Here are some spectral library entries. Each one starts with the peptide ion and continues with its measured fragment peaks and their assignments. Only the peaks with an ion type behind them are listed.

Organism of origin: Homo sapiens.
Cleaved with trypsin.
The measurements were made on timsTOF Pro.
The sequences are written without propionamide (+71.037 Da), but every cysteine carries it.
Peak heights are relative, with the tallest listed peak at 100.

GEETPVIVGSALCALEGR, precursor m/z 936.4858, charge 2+
<peaks>
1. 232.1416 <3.58> y2
2. 298.1762 <2.30> int(TPV)
3. 310.2133 <6.14> int(PVI)
4. 316.1154 <6.05> b3
5. 361.1859 <6.10> y3
6. 399.1495 <5.31> b4-H2O
7. 409.2815 <4.10> int(PVIV)
8. 411.2600 <2.13> int(TPVI)
9. 417.1629 <19.23> b4
10. 427.2180 <2.04> int(ETPV)
11. 474.2681 <6.25> y4
12. 496.2037 <3.93> b5-H2O
13. 514.2164 <3.89> b5
14. 545.3040 <10.71> y5
15. 585.2894 <4.89> a6
16. 595.2714 <6.49> b6-H2O
17. 613.2832 <23.00> b6
18. 698.3745 <9.11> a7
19. 708.3563 <8.22> b7-H2O
20. 719.3511 <21.46> y6
21. 726.3682 <43.14> b7
22. 797.4393 <4.44> a8
23. 807.4253 <12.59> b8-H2O
24. 825.4349 <46.63> b8
25. 832.4340 <15.77> y7
26. 864.4503 <1.69> b9-H2O
27. 882.4542 <5.43> b9
28. 903.4691 <13.13> y8
29. 969.4890 <5.53> b10
30. 990.5026 <22.22> y9
31. 1022.5185 <3.37> b11-H2O
32. 1040.5249 <4.67> b11
33. 1047.5229 <92.68> y10
34. 1146.5905 <63.57> y11
35. 1153.6036 <2.92> b12
36. 1154.6097 <3.40> b12 iso1
37. 1259.6742 <24.32> y12
38. 1327.6577 <2.51> b13
39. 1358.7457 <5.52> y13
40. 1455.7987 <100.00> y14
41. 1556.8419 <21.59> y15
42. 1871.9532 <65.92> prec
</peaks>
ID confidence: high

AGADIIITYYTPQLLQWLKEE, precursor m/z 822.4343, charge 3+
<peaks>
1. 315.1325 <17.20> b4
2. 400.2212 <12.33> a5
3. 405.1994 <53.27> y3
4. 410.2031 <8.42> b5-H2O
5. 428.1817 <10.99> int(TYY)
6. 428.2156 <28.17> b5
7. 518.2799 <16.22> y4
8. 523.2894 <7.51> b6-H2O
9. 541.2983 <56.88> b6
10. 580.3492 <6.14> int(PQLLQ)
11. 626.3893 <9.12> a7
12. 654.3828 <44.09> b7
13. 686.3521 <10.17> y5-H2O
14. 692.8727 <5.65> y11²⁺
15. 704.3558 <45.90> y5
16. 737.4211 <19.18> b8-H2O
17. 755.4294 <21.40> b8
18. 815.3909 <19.76> y6-NH3
19. 832.4216 <42.07> y6
20. 900.4843 <26.46> b9-H2O
21. 906.4658 <7.43> y14²⁺
22. 918.4977 <12.08> b9
23. 927.4922 <5.38> y7-H2O
24. 945.5023 <31.40> y7
25. 1058.5897 <9.66> y8
26. 1081.5510 <10.25> b10
27. 1164.5856 <10.54> b11-H2O
28. 1182.5983 <12.35> b11
29. 1283.6970 <100.00> y10
30. 1384.7483 <8.93> y11
31. 1547.8113 <6.56> y12
32. 1948.0239 <8.54> b17
33. 2318.2251 <8.39> b20
</peaks>
ID confidence: high